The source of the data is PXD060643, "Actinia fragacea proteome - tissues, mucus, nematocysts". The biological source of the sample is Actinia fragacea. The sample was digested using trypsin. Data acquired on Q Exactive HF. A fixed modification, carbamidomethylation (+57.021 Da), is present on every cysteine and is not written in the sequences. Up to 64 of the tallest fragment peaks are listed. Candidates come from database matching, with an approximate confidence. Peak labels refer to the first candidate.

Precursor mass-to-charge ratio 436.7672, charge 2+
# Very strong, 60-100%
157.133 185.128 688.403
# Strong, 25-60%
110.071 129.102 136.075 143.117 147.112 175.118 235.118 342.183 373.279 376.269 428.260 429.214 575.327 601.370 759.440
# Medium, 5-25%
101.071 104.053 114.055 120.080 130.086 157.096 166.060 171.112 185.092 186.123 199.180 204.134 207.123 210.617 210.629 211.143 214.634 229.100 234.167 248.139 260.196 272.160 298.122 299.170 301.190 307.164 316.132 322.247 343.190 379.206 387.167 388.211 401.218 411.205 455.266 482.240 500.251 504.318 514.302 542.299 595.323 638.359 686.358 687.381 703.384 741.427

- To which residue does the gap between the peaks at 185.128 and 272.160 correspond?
  The peaks are 87.032 apart, matching serine (S) with residue mass 87.032.

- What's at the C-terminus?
  Lysine, K.

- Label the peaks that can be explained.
  104.053: immonium M
129.102: y1-H2O
130.086: y1-NH3
147.112: y1
157.096: internal-SP-CO
157.133: a2
185.092: internal-SP
185.128: b2
229.100: internal-PM
260.196: y2
272.160: b3
298.122: internal-SPM-H2O
301.190: y5²⁺
316.132: internal-SPM
342.183: internal-PML
373.279: y3
387.167: internal-ASPM
429.214: internal-SPML
455.266: internal-PMLL
482.240: b5-H2O
500.251: b5
504.318: y4
595.323: b6-H2O
601.370: y5
688.403: y6
741.427: y7-H2O
759.440: y7

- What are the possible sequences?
  #1 LASPMLLK 99%

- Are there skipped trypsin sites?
  Missed cleavages: none.

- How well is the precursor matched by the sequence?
  Calc. m/z 436.7673, error -0.3 ppm.

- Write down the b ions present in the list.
  b2, b3 and b5.

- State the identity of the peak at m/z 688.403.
  The peak at m/z 688.403 belongs to y6, i.e. the last 6 residues (SPMLLK), charge 1+.